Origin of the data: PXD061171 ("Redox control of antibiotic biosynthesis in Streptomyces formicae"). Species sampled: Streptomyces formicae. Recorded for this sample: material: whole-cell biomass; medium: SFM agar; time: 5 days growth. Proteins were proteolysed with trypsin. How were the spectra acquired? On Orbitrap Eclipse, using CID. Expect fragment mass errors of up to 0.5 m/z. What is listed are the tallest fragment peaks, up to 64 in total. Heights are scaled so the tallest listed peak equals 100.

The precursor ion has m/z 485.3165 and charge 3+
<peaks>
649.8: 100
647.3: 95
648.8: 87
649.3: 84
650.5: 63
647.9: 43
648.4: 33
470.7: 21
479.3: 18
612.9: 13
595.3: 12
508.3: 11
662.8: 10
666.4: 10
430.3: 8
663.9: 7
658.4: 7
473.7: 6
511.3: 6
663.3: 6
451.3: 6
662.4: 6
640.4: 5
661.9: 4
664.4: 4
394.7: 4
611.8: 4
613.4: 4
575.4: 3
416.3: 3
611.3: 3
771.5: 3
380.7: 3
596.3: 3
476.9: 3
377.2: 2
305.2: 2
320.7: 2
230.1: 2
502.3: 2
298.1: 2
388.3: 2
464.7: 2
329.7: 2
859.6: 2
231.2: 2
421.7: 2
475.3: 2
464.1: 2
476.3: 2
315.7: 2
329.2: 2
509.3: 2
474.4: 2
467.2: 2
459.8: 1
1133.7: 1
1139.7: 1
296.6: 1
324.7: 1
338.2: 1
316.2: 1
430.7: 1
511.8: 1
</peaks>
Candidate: (tmtpro)-RITIASGK(tmtpro)
Posterior probability: 0.99
PTMs: a TMTpro tag on the N-terminus and a TMTpro tag on K8
Molecular formula: C52[13C]14H118N14[15N]4O17
Mass error: +0.2 ppm
Bond coverage: 4 of 7
Order taken from the database: R1-I4
Assigned peaks:
<peaks>
649.8: 100 <?>
647.3: 95 <a3>
648.8: 87 <?>
649.3: 84 <?>
650.5: 63 <?>
647.9: 43 <?>
648.4: 33 <?>
470.7: 21 <?>
479.3: 18 <p-H2O(3+)>
612.9: 13 <?>
595.3: 12 <y3>
508.3: 11 <y2>
662.8: 10 <?>
666.4: 10 <y4>
430.3: 8 <b5(2+)>
663.9: 7 <?>
658.4: 7 <b3-NH3>
473.7: 6 <b6(2+)>
511.3: 6 <?>
663.3: 6 <?>
451.3: 6 <y1>
662.4: 6 <?>
640.4: 5 <?>
661.9: 4 <?>
664.4: 4 <?>
394.7: 4 <b4(2+)>
611.8: 4 <?>
613.4: 4 <?>
575.4: 3 <?>
416.3: 3 <?>
611.3: 3 <?>
771.5: 3 <b4-NH3>
380.7: 3 <?>
596.3: 3 <y3 isotope>
476.9: 3 <?>
377.2: 2 <?>
305.2: 2 <?>
320.7: 2 <?>
230.1: 2 <?>
502.3: 2 <b7(2+)>
298.1: 2 <y3(2+)>
388.3: 2 <?>
464.7: 2 <?>
329.7: 2 <?>
859.6: 2 <?>
231.2: 2 <?>
421.7: 2 <?>
475.3: 2 <?>
464.1: 2 <?>
476.3: 2 <?>
315.7: 2 <?>
329.2: 2 <?>
509.3: 2 <y2 isotope>
474.4: 2 <?>
467.2: 2 <?>
459.8: 1 <?>
1133.7: 1 <?>
1139.7: 1 <?>
296.6: 1 <?>
324.7: 1 <?>
338.2: 1 <?>
316.2: 1 <?>
430.7: 1 <?>
511.8: 1 <?>
</peaks>